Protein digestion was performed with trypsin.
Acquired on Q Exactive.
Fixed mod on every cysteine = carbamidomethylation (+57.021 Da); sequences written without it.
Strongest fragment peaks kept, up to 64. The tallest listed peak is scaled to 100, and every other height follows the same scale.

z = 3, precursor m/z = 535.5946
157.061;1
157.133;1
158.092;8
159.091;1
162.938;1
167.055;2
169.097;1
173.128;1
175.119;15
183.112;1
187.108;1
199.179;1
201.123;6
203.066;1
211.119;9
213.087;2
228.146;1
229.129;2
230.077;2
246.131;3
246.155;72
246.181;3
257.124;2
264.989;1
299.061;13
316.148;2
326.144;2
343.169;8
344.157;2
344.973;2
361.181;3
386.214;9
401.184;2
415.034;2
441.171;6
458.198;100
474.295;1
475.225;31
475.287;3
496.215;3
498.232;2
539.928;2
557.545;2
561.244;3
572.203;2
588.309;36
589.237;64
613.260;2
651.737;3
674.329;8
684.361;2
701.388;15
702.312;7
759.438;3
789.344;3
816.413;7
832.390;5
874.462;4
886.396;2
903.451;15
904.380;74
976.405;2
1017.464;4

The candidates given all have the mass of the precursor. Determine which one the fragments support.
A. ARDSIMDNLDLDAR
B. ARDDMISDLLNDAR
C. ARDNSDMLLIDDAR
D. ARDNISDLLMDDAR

Option B: ARDDMISDLLNDAR.

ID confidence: 99%
Ion assignments:
y1-NH3 158.092
int. IS-CO 173.128
y1 175.119
int. IS-H2O 183.112
int. IS 201.123
int. SD 203.066
b2-NH3 211.119
b2 228.146
y2-NH3 229.129
int. ND 230.077
y2 246.155
int. ISD 316.148
b3-NH3 326.144
b3 343.169
y3-NH3 344.157
y3 361.181
b4-NH3 441.171
b4 458.198
y4 475.225
a5 561.244
y5 588.309
b5 589.237
y6-NH3 684.361
y6 701.388
y7 816.413
y8 903.451
b8 904.380
b9 1017.464